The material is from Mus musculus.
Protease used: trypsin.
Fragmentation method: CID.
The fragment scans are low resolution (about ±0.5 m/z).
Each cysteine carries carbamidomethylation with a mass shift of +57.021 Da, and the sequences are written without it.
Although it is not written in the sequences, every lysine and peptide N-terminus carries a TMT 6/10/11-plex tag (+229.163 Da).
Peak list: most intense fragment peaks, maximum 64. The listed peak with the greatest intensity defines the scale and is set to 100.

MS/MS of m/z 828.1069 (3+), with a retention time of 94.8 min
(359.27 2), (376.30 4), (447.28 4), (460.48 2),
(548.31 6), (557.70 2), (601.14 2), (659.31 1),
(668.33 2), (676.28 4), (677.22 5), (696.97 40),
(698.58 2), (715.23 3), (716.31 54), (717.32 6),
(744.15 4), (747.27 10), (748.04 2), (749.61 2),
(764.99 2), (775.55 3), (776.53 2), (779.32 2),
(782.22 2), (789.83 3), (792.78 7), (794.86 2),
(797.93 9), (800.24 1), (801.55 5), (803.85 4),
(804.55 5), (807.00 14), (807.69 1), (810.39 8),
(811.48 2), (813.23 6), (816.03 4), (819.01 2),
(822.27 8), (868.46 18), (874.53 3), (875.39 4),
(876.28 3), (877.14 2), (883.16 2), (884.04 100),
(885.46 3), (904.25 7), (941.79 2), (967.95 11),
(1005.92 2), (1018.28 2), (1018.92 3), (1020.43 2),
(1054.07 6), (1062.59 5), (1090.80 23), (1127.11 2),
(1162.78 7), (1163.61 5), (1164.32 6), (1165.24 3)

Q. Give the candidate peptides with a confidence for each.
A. ELEDLREYDTLEAQTAK
Confidence: almost certain

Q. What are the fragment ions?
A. y_13++ = 884.04, b_4 = 716.31, b_9++ = 696.97, y_8 = 1090.80, b_12++ = 868.46, b_14++ = 967.95, y_5 or b_10++ = 747.27, precursor-H2O+++ = 822.27, b_4 13C = 717.32, y_3 = 548.31, y_16++ = 1062.59, y_1 = 376.30, y_2 = 447.28, b_11++ = 803.85, y_11++ = 749.61, y_15++ = 1005.92

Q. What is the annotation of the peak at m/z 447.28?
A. m/z 447.28 is due to y_2, that is, the last 2 residues (AK), charge 1+.

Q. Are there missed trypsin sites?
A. The sequence shows 1: after R6.

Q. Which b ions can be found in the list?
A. b4, b9, b11, b12 and b14.